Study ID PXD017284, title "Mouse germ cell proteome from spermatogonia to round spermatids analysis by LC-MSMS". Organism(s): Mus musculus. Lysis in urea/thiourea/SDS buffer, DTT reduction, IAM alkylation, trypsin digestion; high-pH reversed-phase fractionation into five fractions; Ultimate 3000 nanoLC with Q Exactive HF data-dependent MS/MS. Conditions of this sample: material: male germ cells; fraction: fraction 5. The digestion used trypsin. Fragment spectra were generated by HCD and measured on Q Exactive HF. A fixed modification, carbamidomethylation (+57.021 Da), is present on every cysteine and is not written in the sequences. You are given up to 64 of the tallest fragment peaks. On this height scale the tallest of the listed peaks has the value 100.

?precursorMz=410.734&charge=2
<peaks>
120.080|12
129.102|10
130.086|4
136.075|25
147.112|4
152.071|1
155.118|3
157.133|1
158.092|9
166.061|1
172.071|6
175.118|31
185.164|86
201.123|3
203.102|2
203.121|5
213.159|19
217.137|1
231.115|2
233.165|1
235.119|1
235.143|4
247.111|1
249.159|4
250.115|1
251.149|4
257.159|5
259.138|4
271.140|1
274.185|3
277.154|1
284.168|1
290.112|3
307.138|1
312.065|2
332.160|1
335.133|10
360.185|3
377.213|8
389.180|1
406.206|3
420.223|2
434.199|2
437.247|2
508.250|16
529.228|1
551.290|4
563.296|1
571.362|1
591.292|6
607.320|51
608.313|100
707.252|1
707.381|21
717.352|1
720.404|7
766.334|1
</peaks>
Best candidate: LVGNYVR (99%)
Calculated mass: 819.4603 Da | Bonds covered: 6 of 6 | Stretches of unproven order: none
Annotated peaks: 608.313 [y5], 185.164 [a2], 175.118 [y1], 136.075 [immonium Y], 707.381 [y6], 213.159 [b2], 335.133 [int. GNY], 158.092 [y1-NH3], 172.071 [int. GN], 591.292 [y5-NH3], 257.159 [y2-NH3], 551.290 [y4], 274.185 [y2], 437.247 [y3], 420.223 [y3-NH3], 434.199 [int. VGNY], 271.140 [int. VGN]